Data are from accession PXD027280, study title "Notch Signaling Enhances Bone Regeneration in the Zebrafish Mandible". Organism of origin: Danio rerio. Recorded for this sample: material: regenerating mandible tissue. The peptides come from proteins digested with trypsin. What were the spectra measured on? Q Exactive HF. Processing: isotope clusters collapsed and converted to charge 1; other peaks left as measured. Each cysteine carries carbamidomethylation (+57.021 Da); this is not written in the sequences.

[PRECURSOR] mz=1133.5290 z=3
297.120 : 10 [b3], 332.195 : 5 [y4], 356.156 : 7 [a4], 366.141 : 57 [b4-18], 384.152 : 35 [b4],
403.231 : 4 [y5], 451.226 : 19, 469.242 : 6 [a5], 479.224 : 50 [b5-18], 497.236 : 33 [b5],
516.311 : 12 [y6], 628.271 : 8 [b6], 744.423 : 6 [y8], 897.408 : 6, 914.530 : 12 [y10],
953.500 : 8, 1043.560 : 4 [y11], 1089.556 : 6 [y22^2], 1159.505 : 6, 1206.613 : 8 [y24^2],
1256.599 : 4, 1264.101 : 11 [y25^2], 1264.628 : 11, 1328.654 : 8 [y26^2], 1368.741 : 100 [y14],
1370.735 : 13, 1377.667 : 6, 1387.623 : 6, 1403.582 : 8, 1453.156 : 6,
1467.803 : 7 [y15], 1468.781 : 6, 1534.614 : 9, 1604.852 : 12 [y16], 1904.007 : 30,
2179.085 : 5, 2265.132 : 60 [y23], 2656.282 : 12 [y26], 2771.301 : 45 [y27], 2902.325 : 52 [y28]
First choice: [Gln->pyro-Glu]-QANSLMDEDFSSSEAQAHVPEVEGILDLAGGAK
Conf.: 99%
Modifications: cyclisation to pyroglutamate on the N-terminus
Elemental formula: C144H224N38O55S
Error: +0.9 ppm
Protein: Reticulon (rtn4a, Q4G5W2)
Protein positions: 27-59
Observed mass: 3397.565 Da